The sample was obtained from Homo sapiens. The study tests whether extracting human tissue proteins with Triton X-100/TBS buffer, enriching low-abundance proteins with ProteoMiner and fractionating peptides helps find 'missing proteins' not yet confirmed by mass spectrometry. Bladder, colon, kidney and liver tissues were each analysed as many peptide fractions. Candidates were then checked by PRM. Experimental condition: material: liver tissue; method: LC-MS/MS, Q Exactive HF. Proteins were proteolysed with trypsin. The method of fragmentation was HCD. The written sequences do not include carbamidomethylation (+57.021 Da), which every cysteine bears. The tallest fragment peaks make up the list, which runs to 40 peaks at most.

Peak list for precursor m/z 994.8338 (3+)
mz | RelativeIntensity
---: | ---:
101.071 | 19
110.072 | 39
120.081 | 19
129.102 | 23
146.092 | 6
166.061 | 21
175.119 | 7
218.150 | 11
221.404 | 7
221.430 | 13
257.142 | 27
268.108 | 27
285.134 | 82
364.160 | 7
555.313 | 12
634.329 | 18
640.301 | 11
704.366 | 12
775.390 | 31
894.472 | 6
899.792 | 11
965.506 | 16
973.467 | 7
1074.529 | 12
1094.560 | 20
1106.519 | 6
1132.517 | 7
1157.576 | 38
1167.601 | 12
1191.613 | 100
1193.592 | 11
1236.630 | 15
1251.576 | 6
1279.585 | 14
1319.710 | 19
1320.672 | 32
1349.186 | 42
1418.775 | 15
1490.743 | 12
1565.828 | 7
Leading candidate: FHPEHFLDAQGHFVKPEAFLPFSAGR isolated at M+1
Confidence: fairly high, 90%
Theoretical neutral mass: 2980.4773 Da
Stretches of unproven order: F1-H2, P3-H5, F6-G11, F19-L20, P21-G25
What each peak is: 101.071 imm(Q), 110.072 imm(H), 120.081 imm(F), 175.119 y_1+, 257.142 a_2+, 285.134 b_2+, 364.160 int(HPE), 634.329 y_6+, 640.301 b_11++, 894.472 y_8+, 899.792 y_24+++, 965.506 y_9+, 1094.560 y_10+, 1167.601 y_21++, 1191.613 y_11+, 1279.585 b_11+, 1319.710 y_12+, 1349.186 y_24++, 1418.775 y_13+, 1565.828 y_14+